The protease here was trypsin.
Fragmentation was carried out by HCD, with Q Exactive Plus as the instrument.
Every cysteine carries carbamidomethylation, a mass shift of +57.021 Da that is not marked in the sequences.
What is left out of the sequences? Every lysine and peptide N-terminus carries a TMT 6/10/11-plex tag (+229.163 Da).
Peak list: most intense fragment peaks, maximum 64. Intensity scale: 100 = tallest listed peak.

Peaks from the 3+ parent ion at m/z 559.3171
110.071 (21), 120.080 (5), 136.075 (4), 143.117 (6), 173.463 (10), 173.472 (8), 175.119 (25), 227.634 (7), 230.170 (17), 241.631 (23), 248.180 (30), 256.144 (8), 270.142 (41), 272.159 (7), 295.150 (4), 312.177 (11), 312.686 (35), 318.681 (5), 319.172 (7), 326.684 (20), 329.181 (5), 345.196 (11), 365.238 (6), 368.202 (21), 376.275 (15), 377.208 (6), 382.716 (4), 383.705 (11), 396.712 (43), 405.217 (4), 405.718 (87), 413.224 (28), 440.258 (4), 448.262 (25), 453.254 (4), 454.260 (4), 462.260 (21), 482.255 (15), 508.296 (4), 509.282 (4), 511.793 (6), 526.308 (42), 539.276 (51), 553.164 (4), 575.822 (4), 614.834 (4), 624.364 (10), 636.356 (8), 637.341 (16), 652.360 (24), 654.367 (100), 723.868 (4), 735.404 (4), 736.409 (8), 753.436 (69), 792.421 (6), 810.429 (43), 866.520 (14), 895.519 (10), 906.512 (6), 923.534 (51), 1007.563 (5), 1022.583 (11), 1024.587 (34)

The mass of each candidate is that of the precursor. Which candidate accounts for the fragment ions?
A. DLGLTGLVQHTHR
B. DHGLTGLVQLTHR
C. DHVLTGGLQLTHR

Choice B, DHGLTGLVQLTHR. Number of matched b and y ions: 4 for A, 23 for B and 11 for C.

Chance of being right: 99%
Fragment assignments: {"imm(H)": 110.07, "y1": 175.12, "whole tag": 230.17, "b2^2": 241.63, "b3^2": 270.14, "internal GLT": 272.16, "y2-NH3": 295.15, "y2": 312.18, "y5-H2O^2": 318.68, "y5-NH3^2": 319.17, "b4^2": 326.68, "internal GLTG": 329.18, "b1": 345.20, "b5-H2O^2": 368.20, "b5^2": 377.21, "b6-H2O^2": 396.71, "b6^2": 405.72, "y3": 413.22, "b7-H2O^2": 453.25, "a2": 454.26, "b7^2": 462.26, "b2": 482.26, "y4-H2O": 508.30, "y4-NH3": 509.28, "b8^2": 511.79, "y4": 526.31, "b3": 539.28, "b9^2": 575.82, "a4": 624.36, "y5-H2O": 636.36, "y5-NH3": 637.34, "b4": 652.36, "y5": 654.37, "b5-H2O": 735.40, "y6-NH3": 736.41, "y6": 753.44, "b6-H2O": 792.42, "b6": 810.43, "y7": 866.52, "y8-NH3": 906.51, "y8": 923.53, "y9-NH3": 1007.56, "b8": 1022.58, "y9": 1024.59}